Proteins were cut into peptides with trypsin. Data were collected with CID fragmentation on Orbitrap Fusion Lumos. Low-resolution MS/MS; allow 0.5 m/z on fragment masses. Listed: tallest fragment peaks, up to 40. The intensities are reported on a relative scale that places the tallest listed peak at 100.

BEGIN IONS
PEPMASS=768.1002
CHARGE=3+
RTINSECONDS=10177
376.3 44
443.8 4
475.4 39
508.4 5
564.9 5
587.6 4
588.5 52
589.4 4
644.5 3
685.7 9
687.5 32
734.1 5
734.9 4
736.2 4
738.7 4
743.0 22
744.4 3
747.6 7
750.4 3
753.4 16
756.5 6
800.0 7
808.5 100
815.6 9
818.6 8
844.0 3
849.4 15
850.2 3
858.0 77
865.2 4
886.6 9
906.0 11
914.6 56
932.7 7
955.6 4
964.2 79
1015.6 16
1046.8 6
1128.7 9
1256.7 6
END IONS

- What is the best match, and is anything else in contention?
  (tmt)-QDQTLAELQNNMVLVK(tmt) - 0.99

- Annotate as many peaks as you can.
  376.3: y1, 443.8: b6²⁺, 475.4: y2, 564.9: b8²⁺, 588.5: y3, 589.4: y3 isotope, 644.5: y9²⁺, 685.7: b10²⁺, 687.5: y4, 734.1: b11-H2O²⁺, 743.0: b11²⁺, 744.4: y11²⁺, 808.5: b12²⁺, 815.6: b5, 818.6: y5, 849.4: b13-H2O²⁺ or b13-NH3²⁺, 858.0: b13²⁺, 886.6: b6, 914.6: b14²⁺ or y6-H2O, 932.7: y6, 964.2: b15²⁺, 1015.6: b7, 1046.8: y7, 1128.7: b8, 1256.7: b9

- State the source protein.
  Kinesin-like protein KIF20A (KIF20A, O95235), residues 785 to 800.

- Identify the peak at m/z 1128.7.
  The peak at m/z 1128.7 comes from b8, that is, the first 8 residues (QDQTLAEL), charge 1+.

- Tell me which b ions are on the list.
  b5, b6, b7, b8, b9, b10, b11, b12, b13 and b15.

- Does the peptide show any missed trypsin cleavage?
  Count: 0.